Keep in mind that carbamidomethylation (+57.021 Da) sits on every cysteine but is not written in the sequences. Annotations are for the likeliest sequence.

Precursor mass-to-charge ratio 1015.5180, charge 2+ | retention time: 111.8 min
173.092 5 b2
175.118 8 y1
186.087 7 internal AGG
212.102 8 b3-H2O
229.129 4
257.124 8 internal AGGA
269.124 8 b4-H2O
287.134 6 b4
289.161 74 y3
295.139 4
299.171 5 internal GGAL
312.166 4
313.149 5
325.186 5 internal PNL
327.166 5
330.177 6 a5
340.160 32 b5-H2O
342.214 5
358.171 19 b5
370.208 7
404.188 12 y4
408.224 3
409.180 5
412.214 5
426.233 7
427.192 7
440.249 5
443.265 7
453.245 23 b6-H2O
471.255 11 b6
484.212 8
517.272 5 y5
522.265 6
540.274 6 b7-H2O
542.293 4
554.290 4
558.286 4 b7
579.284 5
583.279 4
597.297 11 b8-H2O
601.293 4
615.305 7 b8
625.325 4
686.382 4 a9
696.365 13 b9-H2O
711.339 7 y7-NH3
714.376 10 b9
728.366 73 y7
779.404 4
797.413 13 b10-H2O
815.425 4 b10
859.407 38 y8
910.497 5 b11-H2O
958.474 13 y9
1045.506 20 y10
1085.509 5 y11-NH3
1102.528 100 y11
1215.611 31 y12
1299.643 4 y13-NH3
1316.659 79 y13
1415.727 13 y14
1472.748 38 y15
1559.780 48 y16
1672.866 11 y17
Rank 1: TAGGALSGVTIGSVMPNLDGGR
Conf.: 99%
Modifications: none
Calculated monoisotopic mass: 2029.0262 Da
Error: -2.4 ppm
Matched intensity: 87%
Cleavages seen: 17 of 21
Protein: Porin domain-containing protein (SPO2290, Q5LR41)
Protein's organism: Ruegeria pomeroyi
Neutral mass: 2029.021 Da

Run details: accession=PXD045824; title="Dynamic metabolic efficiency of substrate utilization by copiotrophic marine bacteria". Organisms in this study: Alteromonas macleodii and Ruegeria pomeroyi DSS-3. The sample: strain: DSS-3; material: cells; medium: acetate. Cleaved with trypsin. Acquired on Orbitrap Fusion.